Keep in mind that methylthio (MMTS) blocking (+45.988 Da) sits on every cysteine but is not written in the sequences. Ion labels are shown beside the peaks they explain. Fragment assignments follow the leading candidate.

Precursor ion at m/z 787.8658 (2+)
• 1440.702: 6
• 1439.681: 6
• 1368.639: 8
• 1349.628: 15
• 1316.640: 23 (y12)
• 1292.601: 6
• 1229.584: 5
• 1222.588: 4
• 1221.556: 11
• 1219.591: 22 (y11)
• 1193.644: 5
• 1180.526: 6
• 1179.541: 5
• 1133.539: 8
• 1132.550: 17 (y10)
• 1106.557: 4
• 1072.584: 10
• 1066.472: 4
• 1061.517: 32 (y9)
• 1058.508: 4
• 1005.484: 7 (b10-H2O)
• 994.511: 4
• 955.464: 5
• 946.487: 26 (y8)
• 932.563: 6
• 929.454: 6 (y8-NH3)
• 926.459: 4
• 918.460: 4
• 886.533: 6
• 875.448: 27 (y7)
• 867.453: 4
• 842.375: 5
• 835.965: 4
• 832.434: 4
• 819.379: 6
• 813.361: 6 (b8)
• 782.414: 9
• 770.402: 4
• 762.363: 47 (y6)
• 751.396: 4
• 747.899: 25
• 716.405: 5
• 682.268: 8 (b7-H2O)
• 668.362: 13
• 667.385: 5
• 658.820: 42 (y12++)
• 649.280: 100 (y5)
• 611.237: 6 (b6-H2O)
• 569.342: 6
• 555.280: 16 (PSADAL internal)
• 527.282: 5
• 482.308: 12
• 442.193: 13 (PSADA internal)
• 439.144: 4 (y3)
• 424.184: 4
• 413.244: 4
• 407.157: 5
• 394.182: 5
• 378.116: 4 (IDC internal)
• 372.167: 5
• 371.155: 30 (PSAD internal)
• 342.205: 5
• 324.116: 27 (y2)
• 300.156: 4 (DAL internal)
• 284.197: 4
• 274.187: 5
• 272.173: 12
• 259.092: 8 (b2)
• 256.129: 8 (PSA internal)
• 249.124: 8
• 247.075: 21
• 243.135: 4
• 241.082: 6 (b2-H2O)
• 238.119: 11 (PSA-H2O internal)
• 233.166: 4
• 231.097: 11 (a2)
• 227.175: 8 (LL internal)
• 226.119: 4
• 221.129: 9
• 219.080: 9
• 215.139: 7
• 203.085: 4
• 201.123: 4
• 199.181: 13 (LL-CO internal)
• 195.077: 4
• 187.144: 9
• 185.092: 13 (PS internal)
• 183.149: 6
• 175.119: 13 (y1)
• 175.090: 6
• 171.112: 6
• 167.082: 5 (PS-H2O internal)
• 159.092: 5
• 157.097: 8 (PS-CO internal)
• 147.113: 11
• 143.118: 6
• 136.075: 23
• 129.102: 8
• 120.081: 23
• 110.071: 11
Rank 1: EEPSADALLPIDCR
Confidence: very strong
Not ruled out: none found
Modifications: only the fixed ones; Elemental formula: C65H107N17O24S2; Mass error: +3.4 ppm; Intensity explained: 54%; Bond coverage: 11 of 13; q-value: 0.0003; Organism: Rattus norvegicus; Precursor neutral mass: 1573.717 Da; Order not shown by the fragments: P10-I11

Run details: The sample material stems from Rattus norvegicus. Recorded for this sample: strain: BXH6 recombinant inbred; material: liver; genotype: Tuft1 nonsense mutant. Proteins were cut into peptides with trypsin. The instrument in this experiment was Orbitrap Exploris 480; ions were fragmented by HCD.